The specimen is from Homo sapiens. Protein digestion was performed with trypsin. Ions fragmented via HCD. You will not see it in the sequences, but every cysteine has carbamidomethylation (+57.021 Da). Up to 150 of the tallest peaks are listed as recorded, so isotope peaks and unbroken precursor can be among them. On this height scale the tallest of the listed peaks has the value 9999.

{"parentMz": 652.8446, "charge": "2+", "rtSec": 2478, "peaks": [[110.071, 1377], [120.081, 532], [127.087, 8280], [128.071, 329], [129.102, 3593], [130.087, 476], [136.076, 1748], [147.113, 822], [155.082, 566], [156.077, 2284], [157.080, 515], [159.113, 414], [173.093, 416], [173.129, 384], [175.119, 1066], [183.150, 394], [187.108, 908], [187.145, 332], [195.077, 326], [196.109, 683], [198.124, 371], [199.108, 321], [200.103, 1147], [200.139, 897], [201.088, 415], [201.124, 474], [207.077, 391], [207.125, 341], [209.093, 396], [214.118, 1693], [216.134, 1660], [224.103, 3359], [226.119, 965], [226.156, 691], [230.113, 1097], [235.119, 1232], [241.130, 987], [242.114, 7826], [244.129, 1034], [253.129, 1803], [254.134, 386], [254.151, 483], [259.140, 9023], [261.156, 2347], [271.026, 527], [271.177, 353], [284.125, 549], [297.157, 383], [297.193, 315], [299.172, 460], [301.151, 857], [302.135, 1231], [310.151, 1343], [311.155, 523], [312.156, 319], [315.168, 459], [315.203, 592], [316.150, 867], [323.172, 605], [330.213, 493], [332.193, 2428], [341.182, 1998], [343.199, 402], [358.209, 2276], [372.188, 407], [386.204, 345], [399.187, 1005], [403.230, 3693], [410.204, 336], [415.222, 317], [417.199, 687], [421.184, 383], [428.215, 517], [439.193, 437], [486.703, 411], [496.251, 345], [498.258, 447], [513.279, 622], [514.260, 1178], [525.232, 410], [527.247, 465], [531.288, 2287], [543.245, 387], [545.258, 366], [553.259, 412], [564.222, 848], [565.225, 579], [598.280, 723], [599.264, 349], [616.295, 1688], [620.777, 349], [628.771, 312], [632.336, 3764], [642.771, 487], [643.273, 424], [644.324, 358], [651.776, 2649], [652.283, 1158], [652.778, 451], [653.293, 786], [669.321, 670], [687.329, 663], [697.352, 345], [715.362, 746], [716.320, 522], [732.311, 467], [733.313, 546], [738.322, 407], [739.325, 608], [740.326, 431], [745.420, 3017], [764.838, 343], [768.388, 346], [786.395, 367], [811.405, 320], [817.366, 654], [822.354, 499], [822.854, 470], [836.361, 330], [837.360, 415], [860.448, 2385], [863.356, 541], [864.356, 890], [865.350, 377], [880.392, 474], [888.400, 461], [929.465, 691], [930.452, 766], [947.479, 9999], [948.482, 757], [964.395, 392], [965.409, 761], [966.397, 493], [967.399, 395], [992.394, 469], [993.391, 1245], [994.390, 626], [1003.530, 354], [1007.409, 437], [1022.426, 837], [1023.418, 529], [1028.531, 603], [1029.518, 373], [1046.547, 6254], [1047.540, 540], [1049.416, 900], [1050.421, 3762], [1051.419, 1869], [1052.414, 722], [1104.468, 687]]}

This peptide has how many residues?
The peptide is 12 residues long.

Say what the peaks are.
129.102: y1-H2O+ | 130.087: y1-NH3+ | 147.113: y1+ | 159.113: int VS-CO | 187.108: int VS | 200.103: int QA | 230.113: int TQ | 241.130: b2-H2O+ | 242.114: b2-NH3+ | 244.129: y2-NH3+ | 259.140: b2+ | 261.156: y2+ | 284.125: int VSD-H2O | 297.193: int KVS-H2O | 301.151: int TQA | 302.135: int VSD | 315.168: y3-NH3+ | 315.203: int KVS | 316.150: int SDL | 330.213: a3+ | 332.193: y3+ | 341.182: b3-NH3+ | 343.199: int LTQ | 358.209: b3+ | 372.188: int TQAA | 386.204: y4-NH3+ | 403.230: y4+ | 415.222: int VSDL | 417.199: int SDLT | 428.215: b4-NH3+ | 514.260: y5-NH3+ | 531.288: y5+ | 543.245: b5-NH3+ | 632.336: y6+ | 644.324: precursor-NH3++ | 745.420: y7+ | 860.448: y8+ | 929.465: y9-H2O+ | 930.452: y9-NH3+ | 947.479: y9+ | 948.482: y9+ M+1 | 1028.531: y10-H2O+ | 1029.518: y10-NH3+ | 1046.547: y10+

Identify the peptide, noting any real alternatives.
1. [Carbamyl]-SKVSDLTQAANK	very likely, 95%

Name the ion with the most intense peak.
The identity of the m/z 947.479 peak is y9+: the last 9 residues (SDLTQAANK), charge 1+.